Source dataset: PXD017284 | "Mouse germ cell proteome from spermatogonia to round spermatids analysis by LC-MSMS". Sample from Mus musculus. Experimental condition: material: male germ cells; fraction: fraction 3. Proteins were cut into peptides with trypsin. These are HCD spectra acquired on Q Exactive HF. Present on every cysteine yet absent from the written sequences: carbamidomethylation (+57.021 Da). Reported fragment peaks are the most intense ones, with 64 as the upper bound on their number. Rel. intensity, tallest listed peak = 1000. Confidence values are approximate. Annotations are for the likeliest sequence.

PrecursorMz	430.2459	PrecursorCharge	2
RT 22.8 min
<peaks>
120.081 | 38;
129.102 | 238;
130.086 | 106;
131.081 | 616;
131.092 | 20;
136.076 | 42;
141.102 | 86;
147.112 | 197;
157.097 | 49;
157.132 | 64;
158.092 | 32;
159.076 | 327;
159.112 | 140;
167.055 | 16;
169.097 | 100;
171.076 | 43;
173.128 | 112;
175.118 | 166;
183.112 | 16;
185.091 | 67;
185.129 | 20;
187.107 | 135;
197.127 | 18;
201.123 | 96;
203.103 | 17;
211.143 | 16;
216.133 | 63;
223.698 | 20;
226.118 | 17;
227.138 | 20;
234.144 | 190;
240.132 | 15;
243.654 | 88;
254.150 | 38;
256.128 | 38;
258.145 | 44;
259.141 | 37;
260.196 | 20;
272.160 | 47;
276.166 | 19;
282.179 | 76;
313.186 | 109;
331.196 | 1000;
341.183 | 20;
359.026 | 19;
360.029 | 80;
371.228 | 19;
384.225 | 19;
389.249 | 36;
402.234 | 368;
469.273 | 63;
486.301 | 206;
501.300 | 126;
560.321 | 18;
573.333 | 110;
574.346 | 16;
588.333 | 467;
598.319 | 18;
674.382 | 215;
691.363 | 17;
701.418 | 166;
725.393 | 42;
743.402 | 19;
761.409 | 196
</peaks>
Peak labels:
147.112 → y1 +K
234.144 → y2 +S
331.196 → y3 +P
501.300 → y5 +LG
258.145 → b2 +KE
129.102 → y1-H2O
130.086 → y1-NH3
216.133 → y2-H2O
313.186 → y3-H2O
240.132 → b2-H2O
341.183 → b3-H2O
254.150 → internal TLG-H2O
272.160 → internal TLG
Peptide matches:
1. KETLGPSK | 95%
Modified residues: none
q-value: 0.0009
Species: Mus musculus
Observed mass: 858.477 Da